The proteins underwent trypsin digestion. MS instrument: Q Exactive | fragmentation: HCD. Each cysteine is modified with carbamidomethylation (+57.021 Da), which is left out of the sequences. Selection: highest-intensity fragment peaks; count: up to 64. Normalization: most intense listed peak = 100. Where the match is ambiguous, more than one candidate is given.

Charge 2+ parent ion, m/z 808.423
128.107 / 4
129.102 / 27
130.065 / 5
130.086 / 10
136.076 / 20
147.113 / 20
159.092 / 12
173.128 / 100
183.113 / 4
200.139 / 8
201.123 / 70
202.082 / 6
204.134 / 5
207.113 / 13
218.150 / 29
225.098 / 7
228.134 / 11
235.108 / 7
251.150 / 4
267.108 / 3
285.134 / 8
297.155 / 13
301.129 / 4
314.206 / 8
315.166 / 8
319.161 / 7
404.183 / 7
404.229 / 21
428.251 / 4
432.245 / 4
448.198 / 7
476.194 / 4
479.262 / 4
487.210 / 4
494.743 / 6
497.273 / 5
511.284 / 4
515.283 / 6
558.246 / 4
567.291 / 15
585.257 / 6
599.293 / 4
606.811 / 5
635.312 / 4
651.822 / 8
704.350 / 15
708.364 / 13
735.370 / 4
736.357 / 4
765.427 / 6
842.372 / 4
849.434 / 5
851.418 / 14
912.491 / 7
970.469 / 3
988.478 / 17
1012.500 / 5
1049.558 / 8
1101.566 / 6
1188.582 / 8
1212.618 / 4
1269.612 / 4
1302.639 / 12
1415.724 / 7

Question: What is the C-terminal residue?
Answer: Lysine (K).

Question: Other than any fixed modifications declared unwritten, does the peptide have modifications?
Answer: No modification to report.

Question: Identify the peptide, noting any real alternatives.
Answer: TVINSIHFHYWAK (confidence 99%)

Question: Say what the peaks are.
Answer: 129.102 -> y1-H2O, 130.086 -> y1-NH3, 136.076 -> immonium Y, 147.113 -> y1, 159.092 -> immonium W, 173.128 -> a2, 183.113 -> b2-H2O, 200.139 -> y2-H2O, 201.123 -> b2, 202.082 -> internal-NS, 218.150 -> y2, 228.134 -> internal-IN, 251.150 -> internal-IH, 285.134 -> internal-HF, 297.155 -> internal-INS-H2O, 301.129 -> internal-HY, 314.206 -> b3, 315.166 -> internal-INS, 404.229 -> y3, 428.251 -> b4, 448.198 -> internal-FHY, 487.210 -> internal-HYW, 494.743 -> y7²⁺, 497.273 -> b5-H2O, 515.283 -> b5, 558.246 -> internal-HYWA, 567.291 -> y4, 585.257 -> internal-HFHY, 606.811 -> b10²⁺, 651.822 -> y10²⁺, 704.350 -> y5, 708.364 -> y11²⁺, 735.370 -> b12²⁺, 765.427 -> b7, 851.418 -> y6, 912.491 -> b8, 988.478 -> y7, 1049.558 -> b9, 1101.566 -> y8, 1212.618 -> b10, 1302.639 -> y10, 1415.724 -> y11

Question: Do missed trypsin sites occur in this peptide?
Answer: The peptide contains none.